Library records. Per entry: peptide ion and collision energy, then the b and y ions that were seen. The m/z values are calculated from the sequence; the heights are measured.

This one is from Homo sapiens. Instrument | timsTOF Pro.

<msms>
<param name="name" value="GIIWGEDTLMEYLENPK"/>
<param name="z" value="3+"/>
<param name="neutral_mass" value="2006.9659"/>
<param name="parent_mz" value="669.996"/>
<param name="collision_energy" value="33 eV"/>
<mzs>244.166 358.208 470.276 487.251 512.244 527.298 600.335 656.340 763.398 769.856 771.367 862.895 872.415 892.441 985.499 1023.482 1245.582 1352.640</mzs>
<intensities>61 24 46 26 39 20 79 43 100 57 46 52 30 38 21 55 46 23</intensities>
<assignment>"y2" "y3" "b4" "y4" "y8++" "b5" "y5" "b6" "y6" "y13++" "b7" "y14++" "b8" "y7" "b9" "y8" "b11" "y11"</assignment>
</msms>

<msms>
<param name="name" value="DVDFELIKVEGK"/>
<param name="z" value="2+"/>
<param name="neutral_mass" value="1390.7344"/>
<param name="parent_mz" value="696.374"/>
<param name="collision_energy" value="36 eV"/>
<mzs>204.134 215.103 330.130 333.177 432.245 477.198 560.340 606.241 673.424 719.325 786.508 832.409 915.551 1059.572 1062.619 1177.646 1188.615 1245.636</mzs>
<intensities>13 52 83 29 49 18 100 29 56 29 77 30 42 21 33 15 14 7</intensities>
<assignment>"y2" "b2" "b3" "y3" "y4" "b4" "y5" "b5" "y6" "b6" "y7" "b7" "y8" "b9" "y9" "y10" "b10" "b11"</assignment>
</msms>

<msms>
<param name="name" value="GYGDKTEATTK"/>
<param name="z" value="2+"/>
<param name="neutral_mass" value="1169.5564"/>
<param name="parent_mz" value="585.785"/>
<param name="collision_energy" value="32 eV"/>
<mzs>248.160 349.208 393.140 420.245 650.336 751.326 778.430 923.411 950.479 1024.458</mzs>
<intensities>74 80 100 75 39 74 75 62 71 67</intensities>
<assignment>"y2" "y3" "b4" "y4" "y6" "b7" "y7" "b9" "y9" "b10"</assignment>
</msms>

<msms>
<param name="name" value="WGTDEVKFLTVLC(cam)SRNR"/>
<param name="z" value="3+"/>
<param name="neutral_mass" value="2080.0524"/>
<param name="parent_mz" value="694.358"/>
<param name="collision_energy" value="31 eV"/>
<mzs>452.743 482.232 503.267 538.774 589.298 695.374 775.390 811.446 904.478 963.457 1005.526 1118.610</mzs>
<intensities>78 88 61 66 61 100 70 30 73 34 51 13</intensities>
<assignment>"y7++" "b8++" "y8++" "b9++" "b10++" "b12++" "b13++" "y13++" "y7" "b8" "y8" "y9"</assignment>
</msms>

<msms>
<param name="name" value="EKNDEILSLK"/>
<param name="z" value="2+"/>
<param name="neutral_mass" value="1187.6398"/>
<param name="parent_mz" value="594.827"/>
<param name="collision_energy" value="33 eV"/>
<mzs>260.197 347.229 372.188 460.313 573.397 616.257 729.341 817.467 842.425 929.457 1042.542</mzs>
<intensities>28 45 72 41 81 100 81 43 82 36 40</intensities>
<assignment>"y2" "y3" "b3" "y4" "y5" "b5" "b6" "y7" "b7" "b8" "b9"</assignment>
</msms>

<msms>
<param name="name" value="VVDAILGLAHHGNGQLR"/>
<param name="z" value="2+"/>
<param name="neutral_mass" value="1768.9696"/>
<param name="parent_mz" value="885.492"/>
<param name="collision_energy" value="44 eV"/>
<mzs>314.171 385.208 416.262 473.283 498.292 587.326 611.376 644.347 668.398 781.406 781.482 852.519 918.465 989.502 989.578 1102.586 1126.637 1159.608 1272.692</mzs>
<intensities>63 100 43 50 79 40 23 59 77 82 25 67 79 33 11 26 18 62 31</intensities>
<assignment>"b3" "b4" "y3" "y4" "b5" "y5" "b6" "y6" "b7" "y7" "b8" "b9" "y8" "y9" "b10" "y10" "b11" "y11" "y12"</assignment>
</msms>

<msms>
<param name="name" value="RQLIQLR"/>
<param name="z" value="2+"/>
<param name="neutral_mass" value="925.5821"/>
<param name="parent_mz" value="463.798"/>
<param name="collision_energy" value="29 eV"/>
<mzs>285.167 288.203 398.251 416.262 511.335 529.346 642.430 752.478 770.488</mzs>
<intensities>20 21 12 34 100 38 39 56 40</intensities>
<assignment>"b2" "y2" "b3" "y3" "b4" "y4" "y5" "b6" "y6"</assignment>
</msms>

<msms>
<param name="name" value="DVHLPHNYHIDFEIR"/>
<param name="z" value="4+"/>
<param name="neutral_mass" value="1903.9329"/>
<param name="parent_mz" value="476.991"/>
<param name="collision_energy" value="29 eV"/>
<mzs>288.203 350.182 352.162 417.246 465.246 557.265 564.314 672.328 679.341 976.464 1092.547 1206.590</mzs>
<intensities>100 37 11 30 35 76 11 29 93 40 26 46</intensities>
<assignment>"y2" "b6++" "b3" "y3" "b4" "b9++" "y4" "y10++" "y5" "b8" "y8" "y9"</assignment>
</msms>

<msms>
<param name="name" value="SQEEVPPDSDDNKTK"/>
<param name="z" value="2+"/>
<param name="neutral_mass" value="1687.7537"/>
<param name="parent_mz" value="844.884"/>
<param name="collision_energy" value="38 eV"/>
<mzs>345.140 474.183 573.251 720.352 1019.464 1116.517</mzs>
<intensities>35 86 56 100 47 40</intensities>
<assignment>"b3" "b4" "b5" "y6" "y9" "y10"</assignment>
</msms>

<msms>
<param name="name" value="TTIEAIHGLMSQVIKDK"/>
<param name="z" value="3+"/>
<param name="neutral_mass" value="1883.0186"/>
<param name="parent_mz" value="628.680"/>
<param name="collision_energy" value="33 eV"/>
<mzs>203.103 301.697 390.235 409.243 503.319 531.305 577.797 602.387 628.345 629.350 684.887 720.406 730.446 784.927 817.478 823.431 841.469 891.993 948.518 1061.602 1067.555 1118.624 1255.683</mzs>
<intensities>56 20 23 26 20 9 22 26 100 17 23 10 11 31 9 4 28 16 9 10 26 5 13</intensities>
<assignment>"b2" "y5++" "y3" "y7++" "y4" "y9++" "b11++" "y5" "y11++" "b6" "y12++" "y13++" "y6" "y14++" "y7" "b8" "y15++" "y16++" "y8" "y9" "b10" "y10" "y11"</assignment>
</msms>

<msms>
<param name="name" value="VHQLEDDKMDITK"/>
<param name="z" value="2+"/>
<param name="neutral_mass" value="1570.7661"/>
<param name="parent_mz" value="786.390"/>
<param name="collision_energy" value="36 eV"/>
<mzs>237.135 248.160 361.245 365.193 478.277 607.320 722.347 735.407 1094.503 1096.509 1207.588 1211.536 1335.646</mzs>
<intensities>100 63 34 21 99 10 36 12 36 48 45 40 11</intensities>
<assignment>"b2" "y2" "y3" "b3" "b4" "b5" "b6" "y6" "y9" "b9" "y10" "b10" "y11"</assignment>
</msms>

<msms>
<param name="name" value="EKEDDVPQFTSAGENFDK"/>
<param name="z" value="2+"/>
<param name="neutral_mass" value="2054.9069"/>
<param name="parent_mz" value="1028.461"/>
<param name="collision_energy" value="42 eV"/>
<mzs>409.208 523.251 617.241 652.294 709.315 716.310 780.352 867.384 1088.490 1340.612</mzs>
<intensities>16 54 57 100 51 78 49 15 15 16</intensities>
<assignment>"y3" "y4" "b5" "y5" "y6" "b6" "y7" "y8" "b9" "y12"</assignment>
</msms>

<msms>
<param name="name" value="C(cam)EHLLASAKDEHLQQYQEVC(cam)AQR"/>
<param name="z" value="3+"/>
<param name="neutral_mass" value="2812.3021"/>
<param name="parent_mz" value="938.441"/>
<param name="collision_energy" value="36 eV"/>
<mzs>374.215 427.139 534.245 540.224 653.308 752.864 762.356 780.373 816.894 844.894 880.923 890.415 1045.490 1053.478 1137.550 1194.092 1309.595</mzs>
<intensities>80 45 28 100 57 43 12 59 46 55 55 55 34 31 66 46 45</intensities>
<assignment>"y3" "b3" "y4" "b4" "b5" "b13++" "y6" "y12++" "b14++" "y13++" "b15++" "y7" "y17++" "y8" "y19++" "y20++" "y10"</assignment>
</msms>